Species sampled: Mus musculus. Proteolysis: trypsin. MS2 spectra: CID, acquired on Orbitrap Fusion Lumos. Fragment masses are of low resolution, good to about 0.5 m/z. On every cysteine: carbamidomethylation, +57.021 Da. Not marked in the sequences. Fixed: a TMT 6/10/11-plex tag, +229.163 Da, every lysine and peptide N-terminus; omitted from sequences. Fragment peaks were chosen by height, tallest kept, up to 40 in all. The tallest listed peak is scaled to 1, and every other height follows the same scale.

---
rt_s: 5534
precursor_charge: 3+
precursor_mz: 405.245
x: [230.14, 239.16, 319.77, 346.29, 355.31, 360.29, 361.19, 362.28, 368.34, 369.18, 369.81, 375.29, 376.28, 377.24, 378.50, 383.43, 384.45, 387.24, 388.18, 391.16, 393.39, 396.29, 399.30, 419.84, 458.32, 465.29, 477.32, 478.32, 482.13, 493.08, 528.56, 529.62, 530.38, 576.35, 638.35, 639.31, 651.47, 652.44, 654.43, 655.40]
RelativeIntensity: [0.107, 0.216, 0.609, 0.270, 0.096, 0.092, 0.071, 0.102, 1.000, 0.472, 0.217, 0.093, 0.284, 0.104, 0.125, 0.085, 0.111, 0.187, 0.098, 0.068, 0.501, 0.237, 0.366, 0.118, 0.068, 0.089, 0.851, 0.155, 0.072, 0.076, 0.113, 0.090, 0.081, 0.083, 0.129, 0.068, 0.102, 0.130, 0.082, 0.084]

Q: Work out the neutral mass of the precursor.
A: Evaluating 3 × (m/z − 1.00728) gives 1212.713 Da.

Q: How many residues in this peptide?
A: 7 residues long.

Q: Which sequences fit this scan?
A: {"STYGVTK": "90%"}

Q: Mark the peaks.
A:
319.77 b(4)++
376.28 y(1)
377.24 y(1) M+1
419.84 b(6)++
477.32 y(2)
478.32 y(2) M+1
576.35 y(3)
638.35 b(4)
639.31 b(4) M+1

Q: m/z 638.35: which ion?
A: The signal at m/z 638.35 is annotated b(4): the first 4 residues (STYG), charge 1+.

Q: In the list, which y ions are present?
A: y1, y2 and y3.